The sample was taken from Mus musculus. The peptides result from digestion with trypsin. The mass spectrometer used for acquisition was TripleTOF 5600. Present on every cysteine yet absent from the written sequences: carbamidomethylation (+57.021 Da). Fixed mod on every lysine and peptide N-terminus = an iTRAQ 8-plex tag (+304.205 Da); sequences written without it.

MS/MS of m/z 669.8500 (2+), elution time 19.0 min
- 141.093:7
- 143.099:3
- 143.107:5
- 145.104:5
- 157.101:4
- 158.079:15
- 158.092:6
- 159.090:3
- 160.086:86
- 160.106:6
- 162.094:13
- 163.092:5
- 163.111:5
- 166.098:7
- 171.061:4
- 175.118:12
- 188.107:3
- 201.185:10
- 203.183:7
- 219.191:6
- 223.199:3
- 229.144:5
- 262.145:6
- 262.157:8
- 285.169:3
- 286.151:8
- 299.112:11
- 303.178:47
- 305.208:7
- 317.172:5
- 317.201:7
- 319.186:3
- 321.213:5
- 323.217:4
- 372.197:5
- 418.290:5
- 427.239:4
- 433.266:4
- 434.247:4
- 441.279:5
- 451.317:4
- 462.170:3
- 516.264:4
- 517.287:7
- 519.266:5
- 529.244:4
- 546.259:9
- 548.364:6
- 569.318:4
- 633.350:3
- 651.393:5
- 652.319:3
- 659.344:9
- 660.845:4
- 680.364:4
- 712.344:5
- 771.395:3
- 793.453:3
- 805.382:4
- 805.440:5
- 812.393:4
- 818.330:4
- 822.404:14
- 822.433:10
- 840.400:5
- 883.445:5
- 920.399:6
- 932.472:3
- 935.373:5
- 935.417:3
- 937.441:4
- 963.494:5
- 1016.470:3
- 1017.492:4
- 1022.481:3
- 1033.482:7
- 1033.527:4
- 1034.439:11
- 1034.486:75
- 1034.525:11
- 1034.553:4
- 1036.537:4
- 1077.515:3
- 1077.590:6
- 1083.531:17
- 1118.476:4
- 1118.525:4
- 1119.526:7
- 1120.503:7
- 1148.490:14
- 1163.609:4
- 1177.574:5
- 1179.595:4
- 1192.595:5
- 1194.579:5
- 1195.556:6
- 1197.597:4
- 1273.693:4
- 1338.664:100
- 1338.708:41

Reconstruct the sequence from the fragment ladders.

Taking the precursor at m/z 669.8500 with its charge of 2+, we get a neutral mass of 1337.685 Da.

We read the y series from the C-terminus, starting from water plus a proton (19.018):
y1 175.118: +156.100 = R
y2 303.178: +128.060 = Q
y(n) 546.259: +243.081 = a mass that would fit D + Q, or E + N, or G + W
y(n) 659.344: +113.085 = L/I
y(n) 822.404: +163.060 = Y
y(n) 937.441: +115.037 = D
From the last y ion up to MH+: 401.25 = P with the terminal +304.21

For the b series, read from the N-terminus and start from a proton (1.007):
b2 517.287: +516.280 = a mass that would fit D + P, after taking off the terminal +304.21
b3 680.364: +163.077 = Y
b4 793.453: +113.089 = L/I
b(n) 1036.537: +243.084 = a mass that would fit D + Q, or E + N, or G + W
Final b -> MH+ less water: 284.15 = a mass that would fit F + H, or Q + R

Putting the steps together: PDYL[243.084]QR. This is not a full sequence. L = Leu or Ile.

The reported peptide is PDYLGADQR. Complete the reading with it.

The gap of 243.084 is GAD, calculated 243.086.
Its calculated mass is 1337.688 Da, and the precursor gives 1337.685.

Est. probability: 99%
Explained peaks:
175.118 → y_1
303.178 → y_2
546.259 → y_5
659.344 → y_6
822.404 → y_7
937.441 → y_8
517.287 → b_2
680.364 → b_3
793.453 → b_4
1036.537 → b_7
158.092 → y_1-NH3
285.169 → y_2-H2O
286.151 → y_2-NH3
529.244 → y_5-NH3
805.382 → y_7-NH3
920.399 → y_8-NH3
660.845 → precursor-H2O 2+